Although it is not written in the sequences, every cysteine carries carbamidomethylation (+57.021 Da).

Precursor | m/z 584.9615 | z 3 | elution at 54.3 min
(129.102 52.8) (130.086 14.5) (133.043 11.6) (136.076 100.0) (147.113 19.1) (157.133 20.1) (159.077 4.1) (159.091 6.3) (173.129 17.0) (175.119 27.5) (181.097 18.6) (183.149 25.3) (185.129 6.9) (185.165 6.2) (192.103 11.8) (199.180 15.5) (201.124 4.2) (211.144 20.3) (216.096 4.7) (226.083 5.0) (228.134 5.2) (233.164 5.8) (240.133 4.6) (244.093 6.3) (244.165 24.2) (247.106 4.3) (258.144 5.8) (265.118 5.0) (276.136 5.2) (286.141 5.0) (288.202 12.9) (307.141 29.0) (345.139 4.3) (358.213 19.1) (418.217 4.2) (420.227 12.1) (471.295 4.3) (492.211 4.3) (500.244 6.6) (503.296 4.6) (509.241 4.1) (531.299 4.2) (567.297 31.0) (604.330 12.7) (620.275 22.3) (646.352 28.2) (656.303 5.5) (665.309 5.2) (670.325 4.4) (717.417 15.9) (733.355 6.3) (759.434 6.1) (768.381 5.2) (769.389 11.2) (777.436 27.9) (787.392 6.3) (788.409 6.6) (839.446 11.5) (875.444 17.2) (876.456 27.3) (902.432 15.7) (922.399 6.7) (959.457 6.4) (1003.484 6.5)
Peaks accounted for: 147.11 (y1 +K), 307.14 (y2 +C), 420.23 (y3 +L), 567.30 (y4 +F), 777.44 (y6 +PI), 276.14 (b2 +KM(ox)), 492.21 (b4 +TD), 620.28 (b5 +Q), 733.36 (b6 +I), 129.10 (y1-H2O), 130.09 (y1-NH3), 1003.48 (y8-NH3), 345.14 (int. TDQ), 358.21 (int. PIF), 471.30 (int. PIFL), 133.04 (immonium C(cam))
Possible sequences:
1) KM(ox)TDQINEPIFLCK, almost certain
Calculated mass: 1751.8586 Da | Error: +2.3 ppm | Share of listed intensity explained: 31% | Bond coverage: 9 of 13 | Observed mass: 1751.863 Da | Residues the ladder does not order: K1-M2, T3-D4, N7-E8, P9-I10

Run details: Sample organism: Dreissena polymorpha. The peptides come from proteins digested with trypsin. The peptides were measured on Q Exactive HF.